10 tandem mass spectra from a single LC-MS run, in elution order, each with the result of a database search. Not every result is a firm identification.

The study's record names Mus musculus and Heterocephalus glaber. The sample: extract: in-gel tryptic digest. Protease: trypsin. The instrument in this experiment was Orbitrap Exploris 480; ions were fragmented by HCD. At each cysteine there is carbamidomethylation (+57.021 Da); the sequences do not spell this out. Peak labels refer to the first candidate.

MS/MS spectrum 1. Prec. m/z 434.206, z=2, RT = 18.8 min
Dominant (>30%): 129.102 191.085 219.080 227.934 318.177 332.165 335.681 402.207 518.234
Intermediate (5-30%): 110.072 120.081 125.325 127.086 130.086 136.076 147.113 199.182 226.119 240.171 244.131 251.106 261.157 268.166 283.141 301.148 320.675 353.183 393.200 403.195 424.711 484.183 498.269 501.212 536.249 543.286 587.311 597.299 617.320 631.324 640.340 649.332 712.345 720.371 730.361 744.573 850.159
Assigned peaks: y3 318.177; y1-H2O 129.102; y4-H2O 518.234; a2 191.085; b2 219.080; precursor-CH4SO²⁺ 402.207; b3 332.165; b3-CH4SO 268.166; y4 536.249; y1 147.113; y1-NH3 130.086; y3-NH3 301.148; y2 261.157; y2-NH3 244.131; y5 649.332; y6 720.371
Candidate sequences:
1) M(ox)AIW(diox)GNK [0.90]
Intensity explained: 47%
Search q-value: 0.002
Neutral mass: 866.397 Da
Order not fixed by the main ion series: none

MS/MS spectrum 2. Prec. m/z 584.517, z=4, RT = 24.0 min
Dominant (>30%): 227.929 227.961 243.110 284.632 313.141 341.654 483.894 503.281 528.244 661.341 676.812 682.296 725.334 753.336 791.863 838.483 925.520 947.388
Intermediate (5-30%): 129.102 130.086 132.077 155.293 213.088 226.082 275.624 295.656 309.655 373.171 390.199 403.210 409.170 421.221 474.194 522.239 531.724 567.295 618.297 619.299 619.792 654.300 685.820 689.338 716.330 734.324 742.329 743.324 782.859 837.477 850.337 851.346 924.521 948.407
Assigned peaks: b6 682.296; y4 503.281; b7 753.336; b5²⁺ 313.141; y10-H2O²⁺ 676.812; y12²⁺ 791.863; b4²⁺ 284.632; b6²⁺ 341.654; y12³⁺ 528.244; y3 390.199; y1-H2O 129.102; b3 421.221; b4-H2O²⁺ 275.624; y10²⁺ 685.820; b3-H2O 403.210; b7-CH4SO 689.338; b6-CH4SO 618.297; y12-H2O²⁺ 782.859; y3-NH3 373.171; PD internal 213.088; y11-H2O²⁺ 734.324; a6 654.300; y1-NH3 130.086
Candidate sequences:
1) RYTM(ox)GGAPDYDRSQW(diox)LNEK [0.80]
Neutral mass: 2334.039 Da

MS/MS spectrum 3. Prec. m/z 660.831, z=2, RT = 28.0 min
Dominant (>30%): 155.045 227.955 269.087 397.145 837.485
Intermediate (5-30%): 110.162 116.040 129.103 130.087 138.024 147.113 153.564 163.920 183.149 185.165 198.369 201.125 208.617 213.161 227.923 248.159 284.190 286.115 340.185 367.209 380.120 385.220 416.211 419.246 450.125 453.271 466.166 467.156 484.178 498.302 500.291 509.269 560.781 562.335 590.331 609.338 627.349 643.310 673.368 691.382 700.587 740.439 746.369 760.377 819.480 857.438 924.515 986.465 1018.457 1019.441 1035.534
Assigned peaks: y7 837.485; b3 269.087; b2 155.045; b4 397.145; y3 385.220; b4-NH3 380.120; y8 924.515; y5 627.349; y4 498.302; PIELH internal 590.331; y7-H2O 819.480; b5 484.178; y2 248.159; y7²⁺ 419.246; b5-NH3 467.156; PIELHT internal 691.382; PIE internal 340.185; y3-H2O 367.209; y1-H2O 129.103; y6 740.439; b5-H2O 466.166; y1 147.113; y9-NH3 1035.534; y5-H2O 609.338; PIEL internal 453.271; y1-NH3 130.087
Candidate sequences:
1) GD(-h2o)NQSPIELHTK [0.90]
Intensity explained: 61%
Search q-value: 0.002
Neutral mass: 1319.647 Da
Order not fixed by the main ion series: G1-D2

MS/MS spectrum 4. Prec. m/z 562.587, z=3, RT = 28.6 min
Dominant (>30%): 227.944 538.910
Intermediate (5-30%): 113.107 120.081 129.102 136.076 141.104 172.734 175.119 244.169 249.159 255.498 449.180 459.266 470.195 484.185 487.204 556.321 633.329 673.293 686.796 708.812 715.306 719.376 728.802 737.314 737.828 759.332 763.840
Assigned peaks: y15³⁺ 538.910; y5 556.321; y14²⁺ 759.332; immonium Y 136.076; y6 719.376; y13²⁺ 708.812; a2 141.104; y1 175.119; y12²⁺ 673.293; y4 459.266; y8²⁺ 487.204
Candidate sequences:
1) APTATAAESEYPNGIR and a calcium ion in place of two protons (+37.947 Da), position not fixed by the fragments [0.90]
Neutral mass: 1684.739 Da

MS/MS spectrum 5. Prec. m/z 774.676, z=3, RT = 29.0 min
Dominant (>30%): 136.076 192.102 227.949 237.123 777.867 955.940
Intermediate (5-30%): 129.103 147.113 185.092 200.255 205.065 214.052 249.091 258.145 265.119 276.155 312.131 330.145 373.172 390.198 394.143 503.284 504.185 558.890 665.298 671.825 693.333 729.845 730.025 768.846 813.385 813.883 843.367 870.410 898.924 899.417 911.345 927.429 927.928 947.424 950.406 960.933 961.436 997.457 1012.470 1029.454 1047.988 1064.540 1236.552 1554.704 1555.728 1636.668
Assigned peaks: y17²⁺ 955.940; y12²⁺ 777.867; immonium Y 136.076; a2 237.123; y3 390.198; y18²⁺ 1029.454; y10²⁺ 671.825; y18-CH4SO²⁺ 997.457; y13²⁺ isotope 813.883; y16²⁺ isotope 927.928; y13²⁺ 813.385; y12 1554.704; y16²⁺ 927.429; y2 276.155; y17-NH3²⁺ 947.424; y1-H2O 129.103; y2-H2O 258.145; M(ox)G internal 205.065; y8 1064.540; y4 503.284; y1 147.113; TM(ox) internal 249.091; y14²⁺ 870.410; b2 265.119; y15²⁺ 898.924; y3-NH3 373.172; b3-H2O 394.143
Candidate sequences:
1) YTM(ox)GGGNAPDYDRSQW(kyn)LNEK [0.85]
Intensity explained: 68%
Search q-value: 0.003
Neutral mass: 2321.006 Da
Order not fixed by the main ion series: Y1-T2, P9-D10, Y11-D12, R13-W16

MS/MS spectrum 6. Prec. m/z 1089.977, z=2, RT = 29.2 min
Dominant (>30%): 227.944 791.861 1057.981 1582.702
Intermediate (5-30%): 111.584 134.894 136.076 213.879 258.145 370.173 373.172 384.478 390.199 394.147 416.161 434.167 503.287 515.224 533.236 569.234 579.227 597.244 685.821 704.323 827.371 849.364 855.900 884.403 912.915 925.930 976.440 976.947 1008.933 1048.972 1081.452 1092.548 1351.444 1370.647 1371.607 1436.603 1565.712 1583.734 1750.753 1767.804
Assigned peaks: precursor-CH4SO²⁺ 1057.981; y12²⁺ 791.861; y12 1582.702; y3 390.199; y10 1370.647; y5-NH3 704.323; y12-NH3 1565.712; b6-CH4SO 533.236; precursor-NH3²⁺ 1081.452; y2-H2O 258.145; y15²⁺ 884.403; y8 1092.548; immonium Y 136.076; b6 597.244; y15 1767.804; y3-NH3 373.172; b6-H2O 579.227; y4 503.287; SQW(diox)-H2O internal 416.161; b3-H2O 394.147; y10²⁺ 685.821; y14²⁺ 855.900; y15-NH3 1750.753; y13²⁺ 827.371; SQW(diox) internal 434.167
Candidate sequences:
1) YTM(ox)GGAPDYDRSQW(diox)LNEK [0.40]
Neutral mass: 2177.939 Da

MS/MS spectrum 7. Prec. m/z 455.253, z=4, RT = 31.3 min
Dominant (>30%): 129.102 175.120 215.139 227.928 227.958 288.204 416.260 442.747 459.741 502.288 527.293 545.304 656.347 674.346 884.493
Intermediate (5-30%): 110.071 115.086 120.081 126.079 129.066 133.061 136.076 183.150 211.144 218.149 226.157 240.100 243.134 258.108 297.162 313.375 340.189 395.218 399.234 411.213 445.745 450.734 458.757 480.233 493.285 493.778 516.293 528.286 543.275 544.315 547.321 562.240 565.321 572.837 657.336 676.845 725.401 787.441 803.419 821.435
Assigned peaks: y4 545.304; y5 674.346; y7 884.493; y3 416.260; y1 175.120; y7²⁺ 442.747; y5-H2O 656.347; y4-H2O 527.293; y2 288.204; a2 215.139; LP-CO internal 183.150; b7-H2O 803.419; b8-H2O²⁺ 458.757; b7 821.435; y6 787.441; b2 243.134; y4-NH3 528.286; b9²⁺ 516.293; b7²⁺ 411.213; y3-NH3 399.234; immonium H 110.071; EQ internal 258.108; PLE internal 340.189; b10²⁺ 572.837; EQ-H2O internal 240.100; LP internal 211.144
Candidate sequences:
1) IEQHNAKLPLEQ(deam)QIR [0.85]
2) IEQHNAKLPLEQQ(deam)IR [0.10]
Positional isomers that this scan does not fully resolve.
Intensity explained: 56%
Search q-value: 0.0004
Neutral mass: 1816.983 Da
Order not fixed by the main ion series: I1-E2, Q3-K7

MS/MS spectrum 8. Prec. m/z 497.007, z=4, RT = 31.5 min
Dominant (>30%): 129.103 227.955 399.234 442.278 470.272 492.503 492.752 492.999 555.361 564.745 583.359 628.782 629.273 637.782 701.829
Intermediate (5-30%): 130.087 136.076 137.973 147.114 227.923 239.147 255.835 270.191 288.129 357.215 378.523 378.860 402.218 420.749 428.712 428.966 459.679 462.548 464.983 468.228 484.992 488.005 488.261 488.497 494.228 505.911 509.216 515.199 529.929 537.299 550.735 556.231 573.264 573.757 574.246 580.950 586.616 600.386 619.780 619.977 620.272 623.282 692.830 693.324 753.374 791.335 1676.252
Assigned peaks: b4 470.272; y1-H2O 129.103; b5 583.359; precursor-NH3⁴⁺ 492.752; y11-NH3²⁺ 629.273; y11²⁺ 637.782; a5 555.361; b3 399.234; y11-H2O²⁺ 628.782; y12²⁺ 701.829; precursor-NH3⁴⁺ isotope 492.999; precursor-H2O⁴⁺ 492.503; a4 442.278; y10-NH3²⁺ 564.745; y10²⁺ 573.264; y12-NH3²⁺ 693.324; y3-NH3 357.215; immonium Y 136.076; y12-H2O²⁺ 692.830; b7²⁺ 420.749; y8²⁺ 494.228; b2 270.191; y6 791.335; y12³⁺ 468.228; y1 147.114; y1-NH3 130.087; y13³⁺ 505.911; y4 537.299
Candidate sequences:
1) RLEALKESAPVSEYQVK with a calcium ion in place of two protons (+37.947 Da) (unlocalised) [0.90]
Neutral mass: 1983.999 Da

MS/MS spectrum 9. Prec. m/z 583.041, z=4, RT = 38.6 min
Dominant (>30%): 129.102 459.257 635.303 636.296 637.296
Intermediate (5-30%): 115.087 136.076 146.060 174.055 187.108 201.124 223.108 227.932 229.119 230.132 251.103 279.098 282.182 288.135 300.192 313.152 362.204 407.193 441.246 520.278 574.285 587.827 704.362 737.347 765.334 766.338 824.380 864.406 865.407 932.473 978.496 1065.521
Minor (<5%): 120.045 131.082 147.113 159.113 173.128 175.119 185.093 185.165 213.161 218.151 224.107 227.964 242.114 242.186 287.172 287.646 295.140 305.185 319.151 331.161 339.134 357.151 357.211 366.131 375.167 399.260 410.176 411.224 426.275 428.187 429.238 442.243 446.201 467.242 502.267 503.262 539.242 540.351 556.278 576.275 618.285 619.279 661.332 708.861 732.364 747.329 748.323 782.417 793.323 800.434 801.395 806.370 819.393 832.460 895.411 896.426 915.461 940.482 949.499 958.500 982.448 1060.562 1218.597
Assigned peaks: y5 459.257; y1-H2O 129.102; b5 635.303; immonium Y 136.076; y6 574.285; a2 201.124; y8 824.380; SY-CO internal 223.108; y5²⁺ 230.132; y7 737.347; b8 932.473; KYD internal 407.193; b4 520.278; y4 362.204; PW(kyn) internal 288.135; y5-H2O 441.246; YD internal 279.098; PGSA internal 313.152; b2 229.119; a6 704.362; SY internal 251.103; PGS internal 242.114; y2 218.151; b9 1060.562; b7 819.393; SYD internal 366.131; y10 982.448; PSLK internal 426.275; y3 305.185; PW(kyn)S internal 375.167; y9 895.411; b3 357.211; PS internal 185.093; y1 147.113; b4-H2O 502.267; KPW(kyn)S internal 503.262; b6 732.364; y6-H2O 556.278; IK internal 242.186; b12-H2O²⁺ 708.861; y8-H2O 806.370; y17-H2O²⁺ 896.426; b5-NH3 618.285; PW(kyn)SA internal 446.201; y6²⁺ 287.646; y3-H2O 287.172
Candidate sequences:
1) DIKYDPSLKPW(kyn)SASYDPGSAK [0.85]
Intensity explained: 58%
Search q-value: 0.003
Neutral mass: 2328.135 Da
Order not fixed by the main ion series: D1-I2, P10-W11

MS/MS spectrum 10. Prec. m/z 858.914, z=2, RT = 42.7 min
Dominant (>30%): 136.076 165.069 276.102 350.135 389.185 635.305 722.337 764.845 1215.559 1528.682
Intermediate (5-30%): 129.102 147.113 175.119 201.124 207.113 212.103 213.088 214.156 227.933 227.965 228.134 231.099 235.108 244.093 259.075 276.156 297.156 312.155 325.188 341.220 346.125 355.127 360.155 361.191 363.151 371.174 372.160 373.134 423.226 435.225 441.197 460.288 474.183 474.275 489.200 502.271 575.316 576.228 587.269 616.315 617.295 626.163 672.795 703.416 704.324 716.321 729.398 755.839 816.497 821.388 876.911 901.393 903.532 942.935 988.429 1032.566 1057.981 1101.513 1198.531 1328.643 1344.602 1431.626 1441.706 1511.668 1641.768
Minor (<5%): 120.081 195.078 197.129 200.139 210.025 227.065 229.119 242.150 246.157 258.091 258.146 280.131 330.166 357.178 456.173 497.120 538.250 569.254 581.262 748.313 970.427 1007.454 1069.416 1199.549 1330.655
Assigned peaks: none
Candidate sequences: no reliable match
Neutral mass: 1715.813 Da